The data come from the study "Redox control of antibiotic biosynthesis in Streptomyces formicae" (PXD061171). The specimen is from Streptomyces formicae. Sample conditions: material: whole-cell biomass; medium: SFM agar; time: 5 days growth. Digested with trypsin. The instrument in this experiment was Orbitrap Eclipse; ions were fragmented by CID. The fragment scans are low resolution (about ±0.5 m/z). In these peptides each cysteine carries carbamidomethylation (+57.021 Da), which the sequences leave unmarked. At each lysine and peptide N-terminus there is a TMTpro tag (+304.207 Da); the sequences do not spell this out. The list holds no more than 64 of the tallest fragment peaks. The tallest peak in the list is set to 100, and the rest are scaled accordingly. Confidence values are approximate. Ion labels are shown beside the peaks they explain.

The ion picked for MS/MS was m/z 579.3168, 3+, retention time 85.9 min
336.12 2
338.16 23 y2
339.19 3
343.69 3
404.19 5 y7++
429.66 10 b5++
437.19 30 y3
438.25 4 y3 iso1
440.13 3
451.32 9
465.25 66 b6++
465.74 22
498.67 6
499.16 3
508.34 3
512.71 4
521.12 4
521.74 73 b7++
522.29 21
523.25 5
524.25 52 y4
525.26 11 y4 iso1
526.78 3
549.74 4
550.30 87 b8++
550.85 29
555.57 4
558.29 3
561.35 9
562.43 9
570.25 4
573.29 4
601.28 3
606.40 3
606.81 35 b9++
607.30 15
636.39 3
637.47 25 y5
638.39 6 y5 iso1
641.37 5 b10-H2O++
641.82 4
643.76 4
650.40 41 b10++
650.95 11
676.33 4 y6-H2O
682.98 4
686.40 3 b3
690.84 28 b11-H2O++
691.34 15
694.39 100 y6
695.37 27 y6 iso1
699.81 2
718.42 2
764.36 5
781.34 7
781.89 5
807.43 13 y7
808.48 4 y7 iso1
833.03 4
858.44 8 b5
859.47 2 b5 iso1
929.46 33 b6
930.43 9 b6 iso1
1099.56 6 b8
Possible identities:
1. AFYGDALGLSVYR (0.99)
Modifications: only the fixed ones | Chemical formula: C75[13C]7H123N17[15N]2O22 | Theoretical neutral mass: 1734.9266 Da | Source protein: Lactoylglutathione lyase-related lyase (KY5_0936, A0A291Q3A7) | Residues: 21-33 | Protein's organism: Streptomyces formicae | Order taken from the database: A1-Y3, G4-D5, Y12-R13